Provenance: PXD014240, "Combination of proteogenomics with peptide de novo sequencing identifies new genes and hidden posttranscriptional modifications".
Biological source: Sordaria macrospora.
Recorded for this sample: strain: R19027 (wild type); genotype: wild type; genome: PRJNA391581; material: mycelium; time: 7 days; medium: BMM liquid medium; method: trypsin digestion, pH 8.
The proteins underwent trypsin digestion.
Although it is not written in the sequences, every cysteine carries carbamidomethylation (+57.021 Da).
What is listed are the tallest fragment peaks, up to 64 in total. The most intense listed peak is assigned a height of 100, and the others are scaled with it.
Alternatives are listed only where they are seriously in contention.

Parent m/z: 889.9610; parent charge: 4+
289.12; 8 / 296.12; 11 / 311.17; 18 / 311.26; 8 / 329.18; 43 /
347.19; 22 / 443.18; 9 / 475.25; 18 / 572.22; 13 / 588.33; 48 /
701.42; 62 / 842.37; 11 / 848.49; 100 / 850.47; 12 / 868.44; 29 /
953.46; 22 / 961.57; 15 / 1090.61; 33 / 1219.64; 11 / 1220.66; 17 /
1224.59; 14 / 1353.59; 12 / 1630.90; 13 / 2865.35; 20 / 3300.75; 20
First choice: NTLPDTVLENVSVVATPSEEELEELFIIQAEK - 0.90
Modifications: none; Elemental formula: C157H254N36O57; Monoisotopic mass: 3555.8084 Da; Matched intensity: 65%; Precursor neutral mass: 3555.815 Da; Order not shown by the fragments: N1-L3, P4-E23, A30-K32
Annotated peaks: 311.17: b3-H2O, 329.18: b3, 347.19: y3, 443.18: int(PSEE), 475.25: y4, 572.22: int(PSEEE), 588.33: y5, 701.42: y6, 848.49: y7, 961.57: y8, 1090.61: y9